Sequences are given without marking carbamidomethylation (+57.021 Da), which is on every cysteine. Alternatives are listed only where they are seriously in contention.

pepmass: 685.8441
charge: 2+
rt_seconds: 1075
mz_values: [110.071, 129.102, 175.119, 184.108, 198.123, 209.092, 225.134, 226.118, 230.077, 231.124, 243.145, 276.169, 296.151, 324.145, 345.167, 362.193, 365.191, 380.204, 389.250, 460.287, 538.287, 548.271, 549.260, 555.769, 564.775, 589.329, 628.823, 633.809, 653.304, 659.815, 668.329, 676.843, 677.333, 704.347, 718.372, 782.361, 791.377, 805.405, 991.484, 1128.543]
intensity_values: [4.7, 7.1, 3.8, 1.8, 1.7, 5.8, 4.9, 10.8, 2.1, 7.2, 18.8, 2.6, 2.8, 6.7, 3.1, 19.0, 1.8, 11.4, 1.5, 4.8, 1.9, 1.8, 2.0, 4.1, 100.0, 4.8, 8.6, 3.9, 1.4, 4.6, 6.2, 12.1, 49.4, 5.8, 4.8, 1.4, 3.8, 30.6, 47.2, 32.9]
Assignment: NKHWSEEAITR
Est. probability: 99%
PTMs: none | Chemical formula: C59H91N19O19 | Matched intensity: 87% | Bonds covered: 10 of 10 | Neutral mass: 1369.674 Da | Order taken from the database: none
Marked peaks: 110.071 [immonium H], 175.119 [y1], 225.134 [b2-H2O], 226.118 [b2-NH3], 243.145 [b2], 276.169 [y2], 296.151 [internal HW-CO], 324.145 [internal HW], 362.193 [b3-H2O], 380.204 [b3], 389.250 [y3], 460.287 [y4], 549.260 [b4-NH3], 555.769 [y9-H2O++], 564.775 [y9++], 589.329 [y5], 628.823 [y10++], 676.843 [precursor-H2O++], 677.333 [precursor-NH3++], 718.372 [y6], 782.361 [b6], 805.405 [y7], 991.484 [y8], 1128.543 [y9]

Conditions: Experimental condition: run type: standard. Fragmentation: HCD. Origin: chemical peptide synthesis.